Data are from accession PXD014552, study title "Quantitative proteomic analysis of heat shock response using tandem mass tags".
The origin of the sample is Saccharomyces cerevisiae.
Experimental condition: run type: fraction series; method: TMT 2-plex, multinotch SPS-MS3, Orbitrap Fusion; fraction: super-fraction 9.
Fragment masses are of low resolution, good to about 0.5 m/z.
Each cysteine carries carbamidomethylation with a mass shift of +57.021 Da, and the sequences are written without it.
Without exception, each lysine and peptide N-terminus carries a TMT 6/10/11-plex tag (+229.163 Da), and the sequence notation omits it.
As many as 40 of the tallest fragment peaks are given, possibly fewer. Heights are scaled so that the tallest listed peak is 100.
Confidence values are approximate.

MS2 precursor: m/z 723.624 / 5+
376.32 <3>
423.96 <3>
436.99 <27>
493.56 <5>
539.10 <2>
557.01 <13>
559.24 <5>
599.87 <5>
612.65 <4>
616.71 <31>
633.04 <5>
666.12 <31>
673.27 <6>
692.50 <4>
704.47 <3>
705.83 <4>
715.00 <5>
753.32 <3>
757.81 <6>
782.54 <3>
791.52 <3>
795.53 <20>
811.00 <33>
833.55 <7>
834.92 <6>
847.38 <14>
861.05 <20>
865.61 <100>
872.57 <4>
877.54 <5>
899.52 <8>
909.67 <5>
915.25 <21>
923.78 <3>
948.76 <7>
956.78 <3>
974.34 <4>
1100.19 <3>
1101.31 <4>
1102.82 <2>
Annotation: 376.32 -> y1 +K; 423.96 -> y3^2 +KI; 948.76 -> y10^2; 666.12 -> y11^3 +V; 795.53 -> y14^3 +LCD; 915.25 -> y17^3 +LMD; 872.57 -> b4; 436.99 -> b4^2; 616.71 -> b7^2 +LMD; 909.67 -> b12^2
Ranked matches:
1. GLKDLMDLCDVVESKFTEKIK - 99%
Molecular formula: C148[13C]20H282N31[15N]5O45S2
Matched intensity: 34%
From protein: DNA-directed RNA polymerases I and III subunit RPAC2 (RPC19, P28000)
Protein positions: 120-140
Organism: Saccharomyces cerevisiae
Precursor neutral mass: 3613.084 Da
Residues whose order the peaks leave open: G1-D4, L5-D7, L8-D10, E13-E18, K19-I20